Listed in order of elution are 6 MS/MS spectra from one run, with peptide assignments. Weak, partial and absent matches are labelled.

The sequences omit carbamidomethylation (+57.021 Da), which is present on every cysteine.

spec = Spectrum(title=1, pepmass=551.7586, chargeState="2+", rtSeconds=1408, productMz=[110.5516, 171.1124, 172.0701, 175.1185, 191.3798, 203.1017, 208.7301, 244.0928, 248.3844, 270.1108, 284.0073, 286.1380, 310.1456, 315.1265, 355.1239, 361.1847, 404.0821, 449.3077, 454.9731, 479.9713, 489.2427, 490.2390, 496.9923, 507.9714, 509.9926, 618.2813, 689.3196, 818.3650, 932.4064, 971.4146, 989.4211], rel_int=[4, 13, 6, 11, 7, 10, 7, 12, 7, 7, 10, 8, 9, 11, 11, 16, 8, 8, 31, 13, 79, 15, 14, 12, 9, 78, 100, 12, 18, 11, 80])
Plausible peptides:
1. IGN[+0.9840]QAEGAGER	0.65
2. IGNQ[+0.9840]AEGAGER	0.35
Same sequence; the site is what is uncertain.
Measured neutral mass: 1101.503 Da
Peak assignments for the first candidate: 689.3196 (y7) | 989.4211 (y10) | 489.2427 (y5) | 618.2813 (y6) | 932.4064 (y9) | 361.1847 (y3) | 171.1124 (b2) | 244.0928 (internal-N[+0.9840]Q) | 971.4146 (y10-H2O) | 315.1265 (internal-N[+0.9840]QA) | 175.1185 (y1) | 286.1380 (b3)

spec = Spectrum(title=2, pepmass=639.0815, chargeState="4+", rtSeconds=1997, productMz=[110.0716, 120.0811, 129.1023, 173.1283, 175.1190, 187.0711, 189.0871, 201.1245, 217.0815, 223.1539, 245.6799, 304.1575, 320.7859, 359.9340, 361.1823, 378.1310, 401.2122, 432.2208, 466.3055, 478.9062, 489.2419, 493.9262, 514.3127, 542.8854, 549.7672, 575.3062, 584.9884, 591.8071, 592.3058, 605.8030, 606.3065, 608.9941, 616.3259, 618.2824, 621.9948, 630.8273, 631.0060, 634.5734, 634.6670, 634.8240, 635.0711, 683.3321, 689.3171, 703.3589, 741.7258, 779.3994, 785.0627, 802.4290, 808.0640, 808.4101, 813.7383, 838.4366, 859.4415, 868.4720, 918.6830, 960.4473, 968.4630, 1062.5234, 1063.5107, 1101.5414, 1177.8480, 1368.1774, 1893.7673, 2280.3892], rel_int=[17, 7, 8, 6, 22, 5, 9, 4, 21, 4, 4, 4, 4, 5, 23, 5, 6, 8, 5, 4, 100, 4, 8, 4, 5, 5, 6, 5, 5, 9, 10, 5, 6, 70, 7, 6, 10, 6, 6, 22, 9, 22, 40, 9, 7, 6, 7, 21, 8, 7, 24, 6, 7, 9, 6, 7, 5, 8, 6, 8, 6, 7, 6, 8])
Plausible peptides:
1. ISEIRQMSGAHIKIGNQAEGAGER at M+1	0.90
Elemental formula: C105H178N36O36S | Theoretical neutral mass: 2551.2925 Da | Measured neutral mass: 2552.297 Da (M+1 peak) | Stretches of unproven order: I4-A10, I12-K13, I14-N16
Peak assignments: 489.2419 (y5) | 618.2824 (y6) | 689.3171 (y7) | 813.7383 (y23^3) | 361.1823 (y3) | 634.8240 (prec-NH3^4 M+1) | 175.1190 (y1) | 802.4290 (b15-H2O^2) | 217.0815 (internal-SE) | 110.0716 (Imm-H) | 606.3065 (y12-H2O^2) | 605.8030 (b11^2) | 189.0871 (internal-SE-CO) | 868.4720 (b16^2) | 635.0711 (prec-NH3^4 M+2) | 432.2208 (y4) | 1101.5414 (y11) | 741.7258 (y21^3) | 621.9948 (b17^3) | 173.1283 (a2) | 634.5734 (prec-NH3^4) | 968.4630 (y19-H2O^2) | 187.0711 (internal-EG) | 493.9262 (y14^3) | 201.1245 (b2) | 304.1575 (y2)

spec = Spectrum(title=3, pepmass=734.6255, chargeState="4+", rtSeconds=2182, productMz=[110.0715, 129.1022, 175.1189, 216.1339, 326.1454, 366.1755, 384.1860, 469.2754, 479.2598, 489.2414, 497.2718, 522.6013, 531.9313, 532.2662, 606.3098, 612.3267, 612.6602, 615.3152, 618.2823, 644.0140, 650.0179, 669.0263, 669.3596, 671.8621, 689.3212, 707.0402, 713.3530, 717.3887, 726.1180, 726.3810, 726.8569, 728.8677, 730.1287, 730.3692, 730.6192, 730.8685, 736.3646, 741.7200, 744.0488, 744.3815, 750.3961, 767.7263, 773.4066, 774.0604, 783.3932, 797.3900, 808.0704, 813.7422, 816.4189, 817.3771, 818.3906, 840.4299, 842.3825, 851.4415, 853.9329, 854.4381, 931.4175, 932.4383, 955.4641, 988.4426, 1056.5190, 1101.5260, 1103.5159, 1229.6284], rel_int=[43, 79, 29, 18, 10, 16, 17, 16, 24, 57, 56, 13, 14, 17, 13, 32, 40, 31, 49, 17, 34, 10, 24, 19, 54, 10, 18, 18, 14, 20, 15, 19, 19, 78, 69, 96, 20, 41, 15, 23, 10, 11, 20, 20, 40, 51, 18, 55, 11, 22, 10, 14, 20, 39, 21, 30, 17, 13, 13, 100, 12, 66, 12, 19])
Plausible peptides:
1. [-17.0265]-QGSKISEIRQMSGAHIKIGNQAEGAGER	0.99
Elemental formula: C121H203N41O42S | Theoretical neutral mass: 2934.4730 Da | Measured neutral mass: 2934.473 Da | Stretches of unproven order: Q1-K4, S6-E7, I8-A14, G24-E27
Peak assignments: 988.4426 (y10) | 730.8685 (prec-NH3^4 M+2) | 730.3692 (prec-NH3^4) | 730.6192 (prec-NH3^4 M+1) | 1101.5260 (y11) | 489.2414 (y5) | 497.2718 (b5) | 813.7422 (y23^3) | 689.3212 (y7) | 797.3900 (b15^2) | 618.2823 (y6) | 110.0715 (Imm-H) | 741.7200 (y21^3) | 612.6602 (b17^3 M+1) | 851.4415 (y24^3) | 650.0179 (b18^3) | 612.3267 (b17^3) | 615.3152 (y12^2) | 854.4381 (b16^2 M+1) | 175.1189 (y1) | 669.3596 (b19^3 M+1) | 479.2598 (b5-H2O) | 817.3771 (y8) | 853.9329 (b16^2) | 773.4066 (b22^3) | 728.8677 (b14^2) | 730.1287 (prec-H2O^4) | 1229.6284 (y12) | 671.8621 (y13^2) | 713.3530 (b7) | 216.1339 (internal-SK) | 384.1860 (b4) | 931.4175 (y9) | 532.2662 (b15^3 M+1) | 366.1755 (b4-H2O) | 469.2754 (a5) | 531.9313 (b15^3) | 606.3098 (y12-H2O^2) | 816.4189 (b23^3) | 669.0263 (b19^3) | 707.0402 (b20^3)

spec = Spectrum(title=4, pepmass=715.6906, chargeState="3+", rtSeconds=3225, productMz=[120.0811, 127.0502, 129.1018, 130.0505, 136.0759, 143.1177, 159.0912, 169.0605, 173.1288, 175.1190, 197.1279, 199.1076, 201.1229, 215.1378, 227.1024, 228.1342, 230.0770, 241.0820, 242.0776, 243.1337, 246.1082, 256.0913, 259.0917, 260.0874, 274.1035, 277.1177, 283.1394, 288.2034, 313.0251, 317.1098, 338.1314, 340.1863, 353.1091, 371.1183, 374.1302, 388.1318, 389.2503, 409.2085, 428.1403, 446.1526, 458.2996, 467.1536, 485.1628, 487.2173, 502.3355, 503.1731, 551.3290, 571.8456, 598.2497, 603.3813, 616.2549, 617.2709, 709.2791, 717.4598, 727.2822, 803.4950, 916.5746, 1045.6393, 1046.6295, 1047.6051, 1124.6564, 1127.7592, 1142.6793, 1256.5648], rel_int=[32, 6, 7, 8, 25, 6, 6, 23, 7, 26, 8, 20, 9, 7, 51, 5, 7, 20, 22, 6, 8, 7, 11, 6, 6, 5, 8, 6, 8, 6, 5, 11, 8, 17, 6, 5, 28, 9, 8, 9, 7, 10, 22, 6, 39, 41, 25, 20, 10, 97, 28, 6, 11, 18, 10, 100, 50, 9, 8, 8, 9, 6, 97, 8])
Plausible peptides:
1. [+42.0106]-SGSDGGLEEEPELSITLTLR	0.99
Elemental formula: C90H149N23O37 | Theoretical neutral mass: 2144.0485 Da | Measured neutral mass: 2144.050 Da | Stretches of unproven order: G2-S3, D4-G5, P11-E12, S14-I15
Peak assignments: 803.4950 (y7) | 1142.6793 (y10) | 603.3813 (y5) | 227.1024 (internal-EP) | 916.5746 (y8) | 503.1731 (b6) | 502.3355 (y4) | 616.2549 (b7) | 389.2503 (y3) | 175.1190 (y1) | 169.0605 (b2-H2O) | 242.0776 (internal-GSD-H2O) | 485.1628 (b6-H2O) | 571.8456 (y10^2) | 241.0820 (internal-EE-H2O) | 199.1076 (internal-EP-CO) | 371.1183 (b4-H2O) | 259.0917 (internal-EE) | 340.1863 (internal-PEL) | 598.2497 (b7-H2O) | 727.2822 (b8-H2O) | 201.1229 (internal-LS) | 446.1526 (b5) | 1124.6564 (y10-H2O) | 246.1082 (a3) | 428.1403 (b5-H2O) | 130.0505 (b1) | 197.1279 (internal-IT-H2O) | 215.1378 (internal-IT) | 173.1288 (internal-LS-CO) | 230.0770 (internal-DGG) | 256.0913 (b3-H2O) | 288.2034 (y2) | 260.0874 (internal-GSD) | 274.1035 (b3) | 317.1098 (internal-GSDG) | 243.1337 (internal-LE) | 228.1342 (internal-GGL)

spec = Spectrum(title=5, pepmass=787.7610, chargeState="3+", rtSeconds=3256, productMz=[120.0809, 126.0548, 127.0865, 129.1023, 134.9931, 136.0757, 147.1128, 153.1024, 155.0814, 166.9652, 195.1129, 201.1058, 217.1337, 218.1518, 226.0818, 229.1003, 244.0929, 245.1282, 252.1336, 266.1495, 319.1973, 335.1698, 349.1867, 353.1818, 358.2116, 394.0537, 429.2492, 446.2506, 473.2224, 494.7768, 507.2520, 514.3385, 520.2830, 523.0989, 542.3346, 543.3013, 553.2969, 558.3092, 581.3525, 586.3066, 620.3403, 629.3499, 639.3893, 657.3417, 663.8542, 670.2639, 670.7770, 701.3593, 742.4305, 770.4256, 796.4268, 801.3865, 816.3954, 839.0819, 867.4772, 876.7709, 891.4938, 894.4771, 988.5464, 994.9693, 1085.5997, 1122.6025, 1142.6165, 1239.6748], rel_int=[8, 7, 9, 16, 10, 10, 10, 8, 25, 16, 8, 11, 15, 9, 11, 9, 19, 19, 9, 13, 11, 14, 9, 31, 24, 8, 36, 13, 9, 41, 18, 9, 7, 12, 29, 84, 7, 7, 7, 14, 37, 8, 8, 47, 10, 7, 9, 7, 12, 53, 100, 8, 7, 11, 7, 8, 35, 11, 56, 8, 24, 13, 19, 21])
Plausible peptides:
1. PMPFLALPPASPGPPPGLAAYTAK	0.99
Elemental formula: C113H173N25O28S | Theoretical neutral mass: 2360.2603 Da | Measured neutral mass: 2360.261 Da | Stretches of unproven order: P1-M2, P3-F4, P9-A10, P16-A19, A20-Y21
Peak assignments: 796.4268 (y17^2) | 543.3013 (y11^2) | 988.5464 (y10) | 770.4256 (b7) | 657.3417 (b6) | 494.7768 (y10^2) | 620.3403 (y13^2) | 429.2492 (internal-PFLA) | 891.4938 (y9) | 353.1818 (internal-PPAS) | 542.3346 (internal-PFLAL) | 155.0814 (internal-PG) | 358.2116 (internal-PFL) | 1085.5997 (y11) | 1239.6748 (y13) | 245.1282 (internal-PF) | 1142.6165 (y12) | 129.1023 (y1-H2O) | 217.1337 (internal-PF-CO) | 586.3066 (b5) | 266.1495 (internal-PPA) | 1122.6025 (b11) | 446.2506 (y9^2) | 742.4305 (a7) | 319.1973 (y3) | 201.1058 (a2) | 147.1128 (y1) | 663.8542 (y14^2) | 136.0757 (Imm-Y) | 252.1336 (internal-PGP) | 229.1003 (b2) | 127.0865 (internal-PG-CO) | 218.1518 (y2) | 473.2224 (b4) | 349.1867 (internal-PGPP) | 195.1129 (internal-PP) | 629.3499 (a6) | 639.3893 (internal-PFLALP) | 120.0809 (Imm-F) | 553.2969 (y5) | 867.4772 (b8) | 558.3092 (a5)

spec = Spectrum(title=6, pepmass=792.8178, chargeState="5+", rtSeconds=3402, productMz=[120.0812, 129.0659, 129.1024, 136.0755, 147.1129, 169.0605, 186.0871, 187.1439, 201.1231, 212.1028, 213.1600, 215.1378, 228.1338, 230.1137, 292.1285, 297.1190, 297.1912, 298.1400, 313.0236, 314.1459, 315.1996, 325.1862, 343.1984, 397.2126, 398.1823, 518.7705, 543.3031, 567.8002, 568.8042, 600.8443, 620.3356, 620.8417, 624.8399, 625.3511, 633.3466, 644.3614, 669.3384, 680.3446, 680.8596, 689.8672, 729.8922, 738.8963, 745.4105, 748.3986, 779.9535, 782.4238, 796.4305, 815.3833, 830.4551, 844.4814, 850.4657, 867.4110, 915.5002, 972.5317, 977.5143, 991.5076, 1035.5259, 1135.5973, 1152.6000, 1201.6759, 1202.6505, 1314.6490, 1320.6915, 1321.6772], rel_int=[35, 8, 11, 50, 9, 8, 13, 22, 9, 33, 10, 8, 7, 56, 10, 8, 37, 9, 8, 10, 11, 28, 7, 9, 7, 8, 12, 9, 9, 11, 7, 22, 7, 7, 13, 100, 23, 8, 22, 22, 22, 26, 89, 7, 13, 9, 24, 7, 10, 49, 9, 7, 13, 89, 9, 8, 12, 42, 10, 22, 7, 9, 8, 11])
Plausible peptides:
1. GATIPYHPSLSLGTVLLSANQGFSVQGQYGAVTPAEVTK at M+1	0.85
2. another sequence or form	0.15
Elemental formula: C178H280N46O56 | Theoretical neutral mass: 3958.0476 Da | Measured neutral mass: 3959.053 Da (M+1 peak) | Stretches of unproven order: G1-A2, P5-Q26, G27-Q28, G30-A31, P34-T38
Peak assignments: 644.3614 (y6) | 745.4105 (y7) | 972.5317 (y10) | 230.1137 (b3) | 136.0755 (Imm-Y) | 844.4814 (y8) | 1135.5973 (y11) | 120.0812 (Imm-F) | 212.1028 (b3-H2O) | 325.1862 (b4-H2O) | 738.8963 (b15-H2O^2) | 187.1439 (internal-TI-CO) | 186.0871 (internal-AN) | 129.1024 (y1-H2O) | 213.1600 (internal-VL) | 292.1285 (internal-QY) | 314.1459 (internal-ANQ) | 298.1400 (internal-PAE) | 201.1231 (internal-SL) | 147.1129 (y1) | 129.0659 (b2) | 1320.6915 (y13) | 215.1378 (internal-TI) | 343.1984 (b4) | 398.1823 (internal-PYH) | 228.1338 (internal-VQ)

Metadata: Material from Homo sapiens was analysed. Digest: trypsin. Fragment ions were generated by HCD.